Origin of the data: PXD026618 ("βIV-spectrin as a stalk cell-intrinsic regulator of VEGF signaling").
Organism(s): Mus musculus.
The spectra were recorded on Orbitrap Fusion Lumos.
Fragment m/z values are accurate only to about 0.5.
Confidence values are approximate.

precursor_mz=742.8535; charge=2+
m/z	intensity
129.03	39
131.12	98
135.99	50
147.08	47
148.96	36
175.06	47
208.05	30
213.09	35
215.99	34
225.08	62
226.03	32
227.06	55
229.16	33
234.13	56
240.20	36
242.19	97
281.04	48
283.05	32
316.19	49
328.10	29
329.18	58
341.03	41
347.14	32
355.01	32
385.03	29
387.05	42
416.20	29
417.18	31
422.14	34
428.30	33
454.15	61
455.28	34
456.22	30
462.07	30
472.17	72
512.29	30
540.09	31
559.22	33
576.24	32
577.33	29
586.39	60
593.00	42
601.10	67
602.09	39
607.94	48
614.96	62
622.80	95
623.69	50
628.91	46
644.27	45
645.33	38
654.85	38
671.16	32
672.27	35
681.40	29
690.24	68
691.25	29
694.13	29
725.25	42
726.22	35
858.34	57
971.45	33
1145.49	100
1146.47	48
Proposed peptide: IQSSLS(+79.97)VNNDISK
Certainty: 95%
Modified residues: phosphorylation on S6 | Calculated mass: 1483.6920 Da | Error: +0.3 ppm | Share of listed intensity explained: 28% | Bond coverage: 8 of 12 | Protein: MyoD family inhibitor domain-containing protein (Mdfic, Q8BX65) | Taxon: Mus musculus | Residues whose order the peaks leave open: I1-Q2, L5-V7, N9-D10
Assignments: 147.08 y1, 234.13 y2, 347.14 y3, 576.24 y5, 690.24 y6, 242.19 b2, 329.18 b3, 416.20 b4, 858.34 y8-H3PO4, 971.45 y9-H3PO4, 1145.49 y11-H3PO4, 225.08 b2-NH3, 512.29 b5-NH3, 694.13 p-H3PO4++, 691.25 y6 M+1, 1146.47 y11-H3PO4 M+1